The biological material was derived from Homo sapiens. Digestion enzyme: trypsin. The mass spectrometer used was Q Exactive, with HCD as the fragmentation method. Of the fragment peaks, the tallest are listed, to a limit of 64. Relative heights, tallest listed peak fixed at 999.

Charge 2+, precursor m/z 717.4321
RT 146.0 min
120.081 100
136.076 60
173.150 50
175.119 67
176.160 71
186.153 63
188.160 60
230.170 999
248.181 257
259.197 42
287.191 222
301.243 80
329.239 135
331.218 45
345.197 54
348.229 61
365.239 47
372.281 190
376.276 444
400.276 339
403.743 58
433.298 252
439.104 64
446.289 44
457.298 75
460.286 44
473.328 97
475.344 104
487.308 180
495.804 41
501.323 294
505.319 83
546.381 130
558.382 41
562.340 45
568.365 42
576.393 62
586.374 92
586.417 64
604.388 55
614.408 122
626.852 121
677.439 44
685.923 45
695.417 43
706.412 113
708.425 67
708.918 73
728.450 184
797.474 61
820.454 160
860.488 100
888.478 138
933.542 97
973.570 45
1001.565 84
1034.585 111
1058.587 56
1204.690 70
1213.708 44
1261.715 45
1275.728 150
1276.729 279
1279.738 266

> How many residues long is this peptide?
9 residues long.

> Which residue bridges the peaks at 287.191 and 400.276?
Gap of 113.085 observed, consistent with residue mass 113.084 for leucine or isoleucine (L/I).

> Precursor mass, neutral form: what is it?
1432.850 Da, where the mass equals 2 times (m/z − 1.00728).

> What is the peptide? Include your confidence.
[TMT6plex]-GLTLNC[Carbamidomethyl]LGK[TMT6plex]
Confidence: almost certain, 99%

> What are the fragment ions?
230.170 tag ion; 259.197 a1+; 287.191 b1+; 345.197 y4-NH3++; 372.281 a2+; 376.276 y1+; 400.276 b2+; 433.298 y2+; 473.328 a3+; 501.323 b3+; 546.381 y3+; 614.408 b4+; 706.412 y4+; 708.425 precursor-H2O++; 708.918 precursor-NH3++; 728.450 b5+; 820.454 y5+; 860.488 a6+; 888.478 b6+; 933.542 y6+; 973.570 a7+; 1001.565 b7+; 1034.585 y7+; 1058.587 b8+

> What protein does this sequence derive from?
N-alpha-acetyltransferase 15, NatA auxiliary subunit (NAA15, Q9BXJ9), residues 53 to 61; it is shared, with other genes numbering 1.

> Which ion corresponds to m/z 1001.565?
m/z 1001.565 corresponds to b7+, i.e. the first 7 residues (GLTLNCL), charge 1+.

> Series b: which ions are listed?
b1, b2, b3, b4, b5, b6, b7 and b8.